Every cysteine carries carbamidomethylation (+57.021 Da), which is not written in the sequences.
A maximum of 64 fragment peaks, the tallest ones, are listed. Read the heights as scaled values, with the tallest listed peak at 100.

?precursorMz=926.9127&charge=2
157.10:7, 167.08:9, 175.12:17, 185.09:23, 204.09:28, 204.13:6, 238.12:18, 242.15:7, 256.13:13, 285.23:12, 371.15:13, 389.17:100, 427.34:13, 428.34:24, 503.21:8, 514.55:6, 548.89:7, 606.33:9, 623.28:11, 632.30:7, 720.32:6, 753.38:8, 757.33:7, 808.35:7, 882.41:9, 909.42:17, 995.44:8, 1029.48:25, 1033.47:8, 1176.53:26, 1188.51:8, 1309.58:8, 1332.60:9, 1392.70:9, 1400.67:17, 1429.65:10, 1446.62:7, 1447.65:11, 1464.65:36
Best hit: VLHQQM(ox)EFFSSNPSAD [0.98]
Elemental formula: C80H117N21O28S
Calculated monoisotopic mass: 1851.8098 Da
Mass error: +0.6 ppm
Cleavages seen: 8 of 15
Measured neutral mass: 1851.811 Da
Peaks accounted for:
389.17  y4+
503.21  y5+
606.33  b5+
753.38  b6+
882.41  b7+
1029.48  b8+
1176.53  b9+
632.30  b10++
1464.65  b12+
371.15  y4-H2O+
623.28  b10-H2O++
1332.60  b11-H2O+
1446.62  b12-H2O+
1447.65  b12-NH3+
157.10  int. PS-CO
167.08  int. PS-H2O
185.09  int. PS
238.12  int. PSA-H2O
256.13  int. PSA

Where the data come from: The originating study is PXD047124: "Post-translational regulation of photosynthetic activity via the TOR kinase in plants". Organism(s): Nicotiana benthamiana. The peptides come from proteins digested with trypsin. For these measurements the instrument was Q Exactive and fragmentation was done by HCD.